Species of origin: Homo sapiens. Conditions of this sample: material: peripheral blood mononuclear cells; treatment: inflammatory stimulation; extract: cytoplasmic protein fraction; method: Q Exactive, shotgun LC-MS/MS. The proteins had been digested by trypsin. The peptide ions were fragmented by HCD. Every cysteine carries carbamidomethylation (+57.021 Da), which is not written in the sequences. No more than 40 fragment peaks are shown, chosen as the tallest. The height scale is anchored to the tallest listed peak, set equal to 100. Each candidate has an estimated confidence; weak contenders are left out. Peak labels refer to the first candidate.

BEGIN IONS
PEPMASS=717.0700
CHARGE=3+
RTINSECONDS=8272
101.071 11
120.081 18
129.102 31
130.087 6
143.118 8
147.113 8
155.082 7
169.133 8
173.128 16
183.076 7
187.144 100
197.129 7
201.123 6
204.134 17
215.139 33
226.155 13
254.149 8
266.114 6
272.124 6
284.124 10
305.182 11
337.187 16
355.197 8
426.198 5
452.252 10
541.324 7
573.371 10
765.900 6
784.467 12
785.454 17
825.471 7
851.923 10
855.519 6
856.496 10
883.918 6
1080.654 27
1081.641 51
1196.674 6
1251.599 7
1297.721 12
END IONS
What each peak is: y5 (573.371); y7 +PN(deam) (785.454); y8 +A (856.496); y10 +PK (1081.641); y10²⁺ (541.324); y11 +D (1196.674); y12 +T (1297.721); y16²⁺ (825.471); b2 +TL (215.139); b2-H2O (197.129); a2 (187.144); GP internal (155.082); VT-CO internal (173.128); VT internal (201.123); PK internal (226.155); GPV internal (254.149); APN(deam) internal (284.124)
Best candidate: TLLGDGPVVTDPKAPN(deam)VVVTR [90%]
PTMs: deamidation on N16
Chemical formula: C95H161N25O31
Matched intensity: 56%
Bond coverage: 8 of 20
Organism: Homo sapiens
Neutral mass: 2148.188 Da
Residues the ladder does not order: T1-L2, L3-D5, G6-V9, P12-K13, P15-N16, V17-R21